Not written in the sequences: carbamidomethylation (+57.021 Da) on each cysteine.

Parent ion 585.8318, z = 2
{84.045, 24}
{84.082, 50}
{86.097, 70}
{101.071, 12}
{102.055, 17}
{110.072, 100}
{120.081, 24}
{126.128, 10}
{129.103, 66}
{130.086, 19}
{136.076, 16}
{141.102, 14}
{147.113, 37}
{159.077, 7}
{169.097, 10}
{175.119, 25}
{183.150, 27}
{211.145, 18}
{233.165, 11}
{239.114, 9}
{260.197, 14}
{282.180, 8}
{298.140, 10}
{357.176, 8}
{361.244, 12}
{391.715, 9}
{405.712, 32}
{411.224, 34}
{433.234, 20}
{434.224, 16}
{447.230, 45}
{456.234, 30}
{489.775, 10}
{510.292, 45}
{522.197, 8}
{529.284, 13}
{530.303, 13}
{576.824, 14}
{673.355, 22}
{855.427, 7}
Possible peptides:
#1 LPAELTKNER (60%)
#2 something unlisted (40%)
Labelled peaks:
{84.045, 24} imm(E-18)
{84.082, 50} imm(K-17)
{86.097, 70} imm(L/I)
{101.071, 12} n/a
{102.055, 17} imm(E)
{110.072, 100} n/a
{120.081, 24} n/a
{126.128, 10} n/a
{129.103, 66} n/a
{130.086, 19} n/a
{136.076, 16} n/a
{141.102, 14} n/a
{147.113, 37} n/a
{159.077, 7} n/a
{169.097, 10} n/a
{175.119, 25} y(1)
{183.150, 27} a(2)
{211.145, 18} b(2)
{233.165, 11} n/a
{239.114, 9} n/a
{260.197, 14} n/a
{282.180, 8} b(3)
{298.140, 10} internal PAE
{357.176, 8} n/a
{361.244, 12} n/a
{391.715, 9} n/a
{405.712, 32} n/a
{411.224, 34} b(4)
{433.234, 20} n/a
{434.224, 16} n/a
{447.230, 45} n/a
{456.234, 30} n/a
{489.775, 10} b(9)-18^2+
{510.292, 45} n/a
{522.197, 8} n/a
{529.284, 13} y(9)^2+
{530.303, 13} n/a
{576.824, 14} parent-18^2+
{673.355, 22} n/a
{855.427, 7} n/a

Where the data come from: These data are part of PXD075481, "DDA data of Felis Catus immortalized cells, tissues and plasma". Organism of origin: Felis catus. Sample conditions: material: brain tissue; health: healthy. The protease used was trypsin. MS/MS on Q Exactive HF, fragmentation by HCD.